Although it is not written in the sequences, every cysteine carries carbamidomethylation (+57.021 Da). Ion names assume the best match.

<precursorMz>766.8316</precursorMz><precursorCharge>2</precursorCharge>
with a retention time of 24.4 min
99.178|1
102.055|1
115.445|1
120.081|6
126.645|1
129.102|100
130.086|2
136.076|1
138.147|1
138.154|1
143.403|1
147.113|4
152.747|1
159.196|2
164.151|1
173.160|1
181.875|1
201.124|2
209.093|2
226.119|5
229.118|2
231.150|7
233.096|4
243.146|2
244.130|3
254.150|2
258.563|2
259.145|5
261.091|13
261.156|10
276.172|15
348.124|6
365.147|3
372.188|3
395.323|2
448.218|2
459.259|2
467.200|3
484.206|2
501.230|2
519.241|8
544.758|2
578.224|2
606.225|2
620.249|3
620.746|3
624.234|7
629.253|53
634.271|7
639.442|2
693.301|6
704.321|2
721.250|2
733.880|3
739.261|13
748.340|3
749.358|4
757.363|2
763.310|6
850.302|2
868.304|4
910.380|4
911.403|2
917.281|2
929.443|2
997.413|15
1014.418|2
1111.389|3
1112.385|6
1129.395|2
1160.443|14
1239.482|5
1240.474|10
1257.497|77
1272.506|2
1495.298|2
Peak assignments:
129.102 y1-H2O
1257.497 y10
629.253 y10++
997.413 y8
276.172 b2
1160.443 y9
739.261 int PM[+31.9898]SFED
261.091 int PM[+31.9898]
261.156 y2
1240.474 y10-NH3
519.241 y4
624.234 int PM[+31.9898]SFE
634.271 y5
348.124 int PM[+31.9898]S
693.301 y11++
120.081 imm F
763.310 y6
259.145 b2-NH3
1239.482 y10-H2O
147.113 y1
910.380 y7
233.096 int PM[+31.9898]-CO
372.188 y3-H2O
244.130 y2-NH3
620.746 y10-H2O++ isotope
620.249 y10-H2O++
1272.506 b10
501.230 y4-H2O
1014.418 b8
243.146 y2-H2O
130.086 y1-NH3
102.055 imm E
Peptide call: FKPM[+31.9898]SFEDEENK (high)
Modified residues: dioxidation on M4; Chemical formula: C66H97N15O25S; Precursor mass error: -0.9 ppm; Share of listed intensity explained: 81%; Backbone bonds with an ion: 10 of 11; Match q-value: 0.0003; Observed mass: 1531.649 Da

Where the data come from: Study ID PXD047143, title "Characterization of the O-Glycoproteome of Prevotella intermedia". Derived from Prevotella intermedia ATCC 25611 = DSM 20706. Recorded for this sample: strain: ATCC 25611. The protein sample was treated with trypsin for digestion. These spectra were measured on Orbitrap Fusion Lumos.